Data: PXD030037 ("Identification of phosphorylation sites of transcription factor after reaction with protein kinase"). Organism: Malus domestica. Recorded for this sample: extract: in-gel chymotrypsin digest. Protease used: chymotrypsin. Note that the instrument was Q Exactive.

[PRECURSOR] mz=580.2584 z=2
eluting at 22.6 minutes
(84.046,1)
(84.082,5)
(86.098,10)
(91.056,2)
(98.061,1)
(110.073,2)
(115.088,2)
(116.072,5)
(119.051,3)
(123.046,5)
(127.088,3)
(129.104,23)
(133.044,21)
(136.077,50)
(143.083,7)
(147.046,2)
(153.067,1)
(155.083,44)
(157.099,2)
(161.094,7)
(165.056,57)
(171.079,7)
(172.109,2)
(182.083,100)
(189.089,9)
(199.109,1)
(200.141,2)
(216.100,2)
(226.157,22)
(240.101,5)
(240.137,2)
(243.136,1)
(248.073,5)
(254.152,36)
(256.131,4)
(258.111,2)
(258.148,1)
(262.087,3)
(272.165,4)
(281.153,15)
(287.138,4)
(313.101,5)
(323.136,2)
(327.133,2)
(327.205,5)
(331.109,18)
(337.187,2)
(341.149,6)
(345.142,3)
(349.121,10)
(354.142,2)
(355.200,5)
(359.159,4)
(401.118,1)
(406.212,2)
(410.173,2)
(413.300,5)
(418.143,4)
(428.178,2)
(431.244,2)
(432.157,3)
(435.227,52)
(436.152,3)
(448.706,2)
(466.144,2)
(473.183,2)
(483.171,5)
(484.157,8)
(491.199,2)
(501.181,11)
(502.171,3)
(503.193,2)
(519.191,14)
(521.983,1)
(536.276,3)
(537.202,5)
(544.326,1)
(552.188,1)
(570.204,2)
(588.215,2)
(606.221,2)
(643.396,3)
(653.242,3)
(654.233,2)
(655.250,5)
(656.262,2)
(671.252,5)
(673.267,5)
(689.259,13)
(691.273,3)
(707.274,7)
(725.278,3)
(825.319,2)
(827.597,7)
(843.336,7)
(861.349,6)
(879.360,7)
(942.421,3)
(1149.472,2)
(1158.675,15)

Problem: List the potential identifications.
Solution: STC[+57.0215]STSTPGVY
Probability: 99%

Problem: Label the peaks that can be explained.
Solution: int(PG-CO) at 127.09 | int(GV-CO) at 129.10 | immonium C(cam) at 133.04 | immonium Y at 136.08 | int(PG) at 155.08 | int(GV) at 157.10 | a2 at 161.09 | b2-H2O at 171.08 | y1 at 182.08 | b2 at 189.09 | int(TP) at 199.11 | int(C[+57.0215]S) at 248.07 | int(PGV) at 254.15 | int(TPG) at 256.13 | int(TC[+57.0215]) at 262.09 | y2 at 281.15 | b3-H2O at 331.11 | b3 at 349.12 | int(TPGV) at 355.20 | b4-H2O at 418.14 | y4 at 435.23 | b4 at 436.15 | b5-H2O at 519.19 | y5 at 536.28 | b5 at 537.20 | b6-H2O at 606.22 | b7-H2O at 707.27 | b7 at 725.28 | b9-H2O at 861.35 | b9 at 879.36

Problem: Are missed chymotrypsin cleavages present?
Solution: Zero missed sites.

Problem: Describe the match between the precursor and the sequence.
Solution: Compared with the calculated m/z (580.2504), the error amounts to +13.7 ppm.

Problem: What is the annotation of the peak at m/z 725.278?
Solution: At m/z 725.278 the ion is b7, which denotes the first 7 residues (STCSTST), charge 1+.